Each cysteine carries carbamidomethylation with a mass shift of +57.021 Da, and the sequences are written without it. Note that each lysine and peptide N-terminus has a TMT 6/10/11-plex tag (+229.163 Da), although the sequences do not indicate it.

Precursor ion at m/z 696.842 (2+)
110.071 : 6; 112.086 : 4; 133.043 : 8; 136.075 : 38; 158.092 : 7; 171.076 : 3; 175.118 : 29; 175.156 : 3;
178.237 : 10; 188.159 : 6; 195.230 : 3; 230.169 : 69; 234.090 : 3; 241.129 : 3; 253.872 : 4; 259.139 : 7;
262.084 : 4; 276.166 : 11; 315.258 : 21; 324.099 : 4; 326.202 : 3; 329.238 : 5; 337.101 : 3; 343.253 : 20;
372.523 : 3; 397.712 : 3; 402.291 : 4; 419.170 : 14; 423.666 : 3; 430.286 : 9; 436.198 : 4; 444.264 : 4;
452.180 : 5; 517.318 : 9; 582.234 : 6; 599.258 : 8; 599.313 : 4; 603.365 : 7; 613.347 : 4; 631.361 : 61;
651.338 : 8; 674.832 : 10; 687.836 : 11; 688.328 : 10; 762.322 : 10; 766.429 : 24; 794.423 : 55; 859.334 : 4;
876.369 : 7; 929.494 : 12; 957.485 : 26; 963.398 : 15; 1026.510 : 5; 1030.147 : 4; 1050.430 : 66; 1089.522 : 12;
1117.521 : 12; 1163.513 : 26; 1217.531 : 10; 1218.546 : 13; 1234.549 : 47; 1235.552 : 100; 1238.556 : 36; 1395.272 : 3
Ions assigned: 175.118 (y1) | 276.166 (y2) | 436.198 (y3) | 599.258 (y4) | 762.322 (y5) | 876.369 (y6) | 963.398 (y7) | 1050.430 (y8) | 343.253 (b1) | 430.286 (b2) | 517.318 (b3) | 631.361 (b4) | 794.423 (b5) | 957.485 (b6) | 1117.521 (b7) | 158.092 (y1-NH3) | 259.139 (y2-NH3) | 419.170 (y3-NH3) | 582.234 (y4-NH3) | 859.334 (y6-NH3) | 613.347 (b4-H2O) | 315.258 (a1) | 402.291 (a2) | 603.365 (a4) | 766.429 (a5) | 929.494 (a6) | 1089.522 (a7) | 687.836 (prec-H2O^2) | 688.328 (prec-NH3^2) | 234.090 (int CT-CO) | 262.084 (int CT) | 324.099 (int YC) | 452.180 (int SSNY) | 112.086 (R-NH3 immonium) | 133.043 (C(cam) immonium) | 136.075 (Y immonium) | 230.169 (whole tag)
Best hit: LSSNYYCTR
Match probability: 99%
Lower-ranked matches: n/a
Mods: only the fixed ones; Formula: C57[13C]4H94N15[15N]O19S; Matched intensity: 65%; Observed mass: 1391.669 Da

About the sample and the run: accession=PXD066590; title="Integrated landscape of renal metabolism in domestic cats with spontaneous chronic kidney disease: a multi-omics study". Sample source (organism): Felis catus. Experimental condition: material: kidney medulla. Digestion: trypsin. Source instrument: Orbitrap Fusion Lumos.